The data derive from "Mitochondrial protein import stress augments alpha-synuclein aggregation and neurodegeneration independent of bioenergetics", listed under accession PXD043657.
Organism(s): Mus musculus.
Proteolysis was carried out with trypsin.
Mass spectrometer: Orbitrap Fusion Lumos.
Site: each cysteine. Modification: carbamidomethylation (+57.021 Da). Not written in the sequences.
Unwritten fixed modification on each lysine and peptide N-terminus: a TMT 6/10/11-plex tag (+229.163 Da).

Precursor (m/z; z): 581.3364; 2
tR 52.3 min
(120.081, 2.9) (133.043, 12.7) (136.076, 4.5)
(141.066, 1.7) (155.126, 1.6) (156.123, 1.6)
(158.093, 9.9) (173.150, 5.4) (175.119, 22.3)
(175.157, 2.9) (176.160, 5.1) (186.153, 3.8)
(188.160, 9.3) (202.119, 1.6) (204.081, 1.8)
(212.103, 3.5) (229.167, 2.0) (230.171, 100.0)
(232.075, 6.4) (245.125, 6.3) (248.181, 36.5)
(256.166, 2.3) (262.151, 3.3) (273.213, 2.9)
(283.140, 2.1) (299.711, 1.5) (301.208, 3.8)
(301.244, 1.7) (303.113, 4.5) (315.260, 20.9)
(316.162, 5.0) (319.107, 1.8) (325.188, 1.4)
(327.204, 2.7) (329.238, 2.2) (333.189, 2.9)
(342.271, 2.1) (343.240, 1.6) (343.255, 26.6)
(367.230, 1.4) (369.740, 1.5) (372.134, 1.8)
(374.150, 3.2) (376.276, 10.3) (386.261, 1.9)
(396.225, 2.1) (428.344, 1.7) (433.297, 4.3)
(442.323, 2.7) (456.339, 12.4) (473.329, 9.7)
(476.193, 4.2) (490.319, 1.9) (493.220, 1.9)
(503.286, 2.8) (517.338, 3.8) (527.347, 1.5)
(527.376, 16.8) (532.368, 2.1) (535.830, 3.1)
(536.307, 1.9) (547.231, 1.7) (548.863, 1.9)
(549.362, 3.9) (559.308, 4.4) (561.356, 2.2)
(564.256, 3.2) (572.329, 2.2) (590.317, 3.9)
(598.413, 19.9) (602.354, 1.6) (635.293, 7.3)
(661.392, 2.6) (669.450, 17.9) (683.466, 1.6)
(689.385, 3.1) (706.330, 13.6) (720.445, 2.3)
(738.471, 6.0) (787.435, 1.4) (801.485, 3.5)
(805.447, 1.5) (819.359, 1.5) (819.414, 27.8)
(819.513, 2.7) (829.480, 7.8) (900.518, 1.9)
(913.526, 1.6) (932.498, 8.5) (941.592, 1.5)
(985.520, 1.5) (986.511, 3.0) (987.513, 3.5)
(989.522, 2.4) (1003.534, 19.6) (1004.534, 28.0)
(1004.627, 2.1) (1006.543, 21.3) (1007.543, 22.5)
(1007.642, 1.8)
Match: ILAAACASR
Estimated confidence: high
Molecular formula: C46[13C]4H89N14[15N]O14S; Calculated monoisotopic mass: 1160.6539 Da; Error: +3.8 ppm; Explained intensity: 53%; Bond coverage: 8 of 8; Protein: Jouberin (Ahi1, Q8K3E5); Location: 473-481; Protein's organism: Mus musculus; Precursor neutral mass: 1160.658 Da; Order taken from the database: none
Interpreted peaks: 133.043 -> immonium C(cam), 158.093 -> y1-NH3, 175.119 -> y1, 230.171 -> intact tag, 245.125 -> y2-NH3, 256.166 -> int(LAA), 262.151 -> y2, 303.113 -> int(AAC), 315.260 -> a1, 316.162 -> y3-NH3, 319.107 -> int(CAS), 327.204 -> int(LAAA), 333.189 -> y3, 343.255 -> b1, 374.150 -> int(AAAC), 428.344 -> a2, 456.339 -> b2, 476.193 -> y4-NH3, 493.220 -> y4, 527.376 -> b3, 547.231 -> y5-NH3, 564.256 -> y5, 572.329 -> precursor-H2O++, 598.413 -> b4, 635.293 -> y6, 669.450 -> b5, 706.330 -> y7, 801.485 -> a6, 819.414 -> y8, 829.480 -> b6, 900.518 -> b7